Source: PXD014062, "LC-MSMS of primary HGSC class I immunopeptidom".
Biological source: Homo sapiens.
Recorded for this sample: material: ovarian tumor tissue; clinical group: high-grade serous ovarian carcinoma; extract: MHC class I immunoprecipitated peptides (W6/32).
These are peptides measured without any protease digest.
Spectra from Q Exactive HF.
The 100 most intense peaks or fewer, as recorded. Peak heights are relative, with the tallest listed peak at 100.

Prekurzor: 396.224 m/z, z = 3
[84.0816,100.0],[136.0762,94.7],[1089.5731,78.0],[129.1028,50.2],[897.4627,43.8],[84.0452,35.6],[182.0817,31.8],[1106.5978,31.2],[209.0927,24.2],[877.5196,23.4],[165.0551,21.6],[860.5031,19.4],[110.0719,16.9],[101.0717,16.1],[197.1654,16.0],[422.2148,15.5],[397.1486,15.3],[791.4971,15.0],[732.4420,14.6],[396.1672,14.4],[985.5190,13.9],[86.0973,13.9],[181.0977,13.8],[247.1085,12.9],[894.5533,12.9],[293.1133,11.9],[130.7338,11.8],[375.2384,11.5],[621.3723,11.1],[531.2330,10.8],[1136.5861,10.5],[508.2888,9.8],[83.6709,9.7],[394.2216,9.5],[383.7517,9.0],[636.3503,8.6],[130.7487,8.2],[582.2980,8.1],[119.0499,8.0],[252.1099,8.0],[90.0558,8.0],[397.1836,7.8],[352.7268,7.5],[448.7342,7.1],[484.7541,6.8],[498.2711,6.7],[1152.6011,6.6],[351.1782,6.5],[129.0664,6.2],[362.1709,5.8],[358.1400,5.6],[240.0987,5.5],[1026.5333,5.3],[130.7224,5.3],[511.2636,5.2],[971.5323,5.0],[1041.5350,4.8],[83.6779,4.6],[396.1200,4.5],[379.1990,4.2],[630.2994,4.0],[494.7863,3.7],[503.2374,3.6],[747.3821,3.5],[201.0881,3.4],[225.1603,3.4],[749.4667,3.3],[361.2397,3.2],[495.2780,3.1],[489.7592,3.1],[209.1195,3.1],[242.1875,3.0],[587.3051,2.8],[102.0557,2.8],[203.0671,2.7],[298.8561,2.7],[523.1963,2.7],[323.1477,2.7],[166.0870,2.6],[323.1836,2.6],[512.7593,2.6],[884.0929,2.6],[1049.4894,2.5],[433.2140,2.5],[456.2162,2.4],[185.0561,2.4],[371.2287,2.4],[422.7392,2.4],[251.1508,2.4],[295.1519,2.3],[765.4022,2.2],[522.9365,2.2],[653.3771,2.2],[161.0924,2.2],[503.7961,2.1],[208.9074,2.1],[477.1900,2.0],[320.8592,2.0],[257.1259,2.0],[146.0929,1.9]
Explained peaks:
immonium E-H2O 84.0452
immonium K-NH3 84.0816
immonium L/I 86.0973
immonium Q 101.0717
immonium E 102.0557
immonium H 110.0719
immonium Y 136.0762
y1 182.0817
b2-NH3 225.1603
b2 242.1875
y2-NH3 293.1133
int. IKE 371.2287
b6++ 375.2384
b8-NH3++ 494.7863
int. KELH 508.2888
b6-NH3 732.4420
b6 749.4667
b7-NH3 860.5031
b7 877.5196
y8-NH3 1041.5350
Call: KIKELHQQY
ID confidence: 95%
Alternative assignments: none found
Modified residues: none
Formula: C54H87N15O15
Calculated mass: 1185.6506 Da
Matched intensity: 38%
Neutral mass: 1185.650 Da
Order not fixed by the main ion series: K1-I2, K3-H6